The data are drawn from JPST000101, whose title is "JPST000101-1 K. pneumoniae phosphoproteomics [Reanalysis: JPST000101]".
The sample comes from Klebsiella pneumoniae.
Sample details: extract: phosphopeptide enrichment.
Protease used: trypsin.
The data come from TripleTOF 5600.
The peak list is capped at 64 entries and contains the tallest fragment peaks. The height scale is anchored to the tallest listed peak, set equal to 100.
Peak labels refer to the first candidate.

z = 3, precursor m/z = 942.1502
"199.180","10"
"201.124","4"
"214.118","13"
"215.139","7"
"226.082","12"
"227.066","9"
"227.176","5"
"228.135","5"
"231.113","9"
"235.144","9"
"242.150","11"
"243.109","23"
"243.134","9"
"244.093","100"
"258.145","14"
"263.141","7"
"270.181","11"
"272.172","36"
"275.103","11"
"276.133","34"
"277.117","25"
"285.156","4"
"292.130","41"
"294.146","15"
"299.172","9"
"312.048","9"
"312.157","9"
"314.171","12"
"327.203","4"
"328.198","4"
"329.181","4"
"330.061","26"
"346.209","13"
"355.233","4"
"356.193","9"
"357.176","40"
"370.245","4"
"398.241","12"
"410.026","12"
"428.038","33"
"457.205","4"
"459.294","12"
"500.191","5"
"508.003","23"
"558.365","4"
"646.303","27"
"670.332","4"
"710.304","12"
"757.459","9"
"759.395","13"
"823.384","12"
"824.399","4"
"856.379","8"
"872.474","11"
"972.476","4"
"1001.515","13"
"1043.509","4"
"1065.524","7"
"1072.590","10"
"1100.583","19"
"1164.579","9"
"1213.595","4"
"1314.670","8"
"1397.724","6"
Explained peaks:
ion	m/z
y3	346.209
y4	459.294
y5	558.365
y7	757.459
b3	214.118
b4	327.203
b5	398.241
y2-NH3	258.145
y3-H2O	328.198
y3-NH3	329.181
b14-H2O	1314.670
a5	370.245
Proposed peptides:
1. AAALALNVGDSTTFDSFASEVAQVLAQK, probability 90%
Theoretical neutral mass: 2823.4291 Da | Precursor error: -0.1 ppm | Share of listed intensity explained: 12% | Protein's organism: Klebsiella pneumoniae | Observed mass: 2823.429 Da | Order taken from the database: L6-V21, A22-Q23, A26-K28